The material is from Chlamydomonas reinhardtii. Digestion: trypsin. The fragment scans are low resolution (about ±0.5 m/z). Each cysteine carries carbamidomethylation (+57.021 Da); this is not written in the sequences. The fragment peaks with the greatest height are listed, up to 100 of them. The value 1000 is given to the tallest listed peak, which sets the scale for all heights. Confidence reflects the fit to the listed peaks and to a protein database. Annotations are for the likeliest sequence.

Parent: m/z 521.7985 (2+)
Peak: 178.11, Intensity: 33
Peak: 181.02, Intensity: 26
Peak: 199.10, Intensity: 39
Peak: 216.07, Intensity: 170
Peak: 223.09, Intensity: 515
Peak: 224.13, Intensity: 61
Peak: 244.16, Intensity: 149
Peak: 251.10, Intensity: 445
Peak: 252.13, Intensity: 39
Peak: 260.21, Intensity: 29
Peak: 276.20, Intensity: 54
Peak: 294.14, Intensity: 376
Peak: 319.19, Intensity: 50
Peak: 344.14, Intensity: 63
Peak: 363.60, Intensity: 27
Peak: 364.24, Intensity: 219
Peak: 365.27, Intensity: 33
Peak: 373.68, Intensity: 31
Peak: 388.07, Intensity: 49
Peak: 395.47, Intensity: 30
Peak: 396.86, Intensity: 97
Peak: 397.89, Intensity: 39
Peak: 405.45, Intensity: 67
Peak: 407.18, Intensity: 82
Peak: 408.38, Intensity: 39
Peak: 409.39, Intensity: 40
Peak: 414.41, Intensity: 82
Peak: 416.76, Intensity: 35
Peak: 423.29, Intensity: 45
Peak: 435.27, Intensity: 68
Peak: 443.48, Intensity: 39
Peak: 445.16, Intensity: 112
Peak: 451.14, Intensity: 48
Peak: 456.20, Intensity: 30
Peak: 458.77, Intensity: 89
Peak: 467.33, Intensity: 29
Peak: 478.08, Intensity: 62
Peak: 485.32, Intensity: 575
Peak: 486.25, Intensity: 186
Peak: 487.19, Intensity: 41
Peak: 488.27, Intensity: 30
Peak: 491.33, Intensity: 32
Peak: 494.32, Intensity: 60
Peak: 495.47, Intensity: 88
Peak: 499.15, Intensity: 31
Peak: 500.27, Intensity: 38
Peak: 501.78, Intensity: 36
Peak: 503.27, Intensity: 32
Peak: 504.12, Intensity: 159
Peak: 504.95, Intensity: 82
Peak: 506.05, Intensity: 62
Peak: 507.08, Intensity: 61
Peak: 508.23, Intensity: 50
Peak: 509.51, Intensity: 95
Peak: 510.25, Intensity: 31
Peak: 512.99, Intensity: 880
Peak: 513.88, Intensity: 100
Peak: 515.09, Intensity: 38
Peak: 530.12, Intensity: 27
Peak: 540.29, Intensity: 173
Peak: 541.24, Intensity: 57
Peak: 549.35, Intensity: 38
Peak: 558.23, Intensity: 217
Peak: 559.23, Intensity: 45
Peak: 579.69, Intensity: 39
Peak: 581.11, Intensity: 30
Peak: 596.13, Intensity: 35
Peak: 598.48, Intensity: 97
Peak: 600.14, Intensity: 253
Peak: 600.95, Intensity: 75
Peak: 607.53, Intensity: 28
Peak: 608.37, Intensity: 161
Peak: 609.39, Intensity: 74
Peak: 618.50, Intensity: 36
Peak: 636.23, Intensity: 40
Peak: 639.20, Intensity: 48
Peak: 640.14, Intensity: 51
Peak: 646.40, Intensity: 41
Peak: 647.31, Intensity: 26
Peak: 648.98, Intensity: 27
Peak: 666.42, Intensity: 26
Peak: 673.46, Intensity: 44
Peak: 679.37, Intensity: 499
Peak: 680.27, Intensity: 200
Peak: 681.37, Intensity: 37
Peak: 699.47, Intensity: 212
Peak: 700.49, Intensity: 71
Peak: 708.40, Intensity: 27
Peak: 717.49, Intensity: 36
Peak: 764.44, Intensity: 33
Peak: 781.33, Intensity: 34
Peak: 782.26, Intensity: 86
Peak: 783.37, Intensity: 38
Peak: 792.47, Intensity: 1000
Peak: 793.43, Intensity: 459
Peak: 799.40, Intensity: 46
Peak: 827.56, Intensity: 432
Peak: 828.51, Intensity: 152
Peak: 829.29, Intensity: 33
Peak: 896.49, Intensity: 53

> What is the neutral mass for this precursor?
(m/z − 1.00728) × 2 = 1041.582 Da.

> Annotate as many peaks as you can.
- y2, 260.21
- y4, 485.32
- y5, 598.48
- y6, 699.47
- y7, 827.56
- y7²⁺, 414.41
- b2, 216.07
- b3, 344.14
- b4, 445.16
- b5, 558.23
- b8, 896.49
- b2-NH3, 199.10
- b5-H2O, 540.29
- prec-H2O²⁺, 512.99
- y4 13C, 486.25
- b5 13C, 559.23
- y6 13C, 700.49
- y7 13C, 828.51

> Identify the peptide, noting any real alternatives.
SQQTLPQLK (confidence 99%)

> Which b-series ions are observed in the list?
b2, b3, b4, b5 and b8.

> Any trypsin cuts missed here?
Count: 0.

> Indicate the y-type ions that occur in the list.
y2, y4, y5, y6 and y7.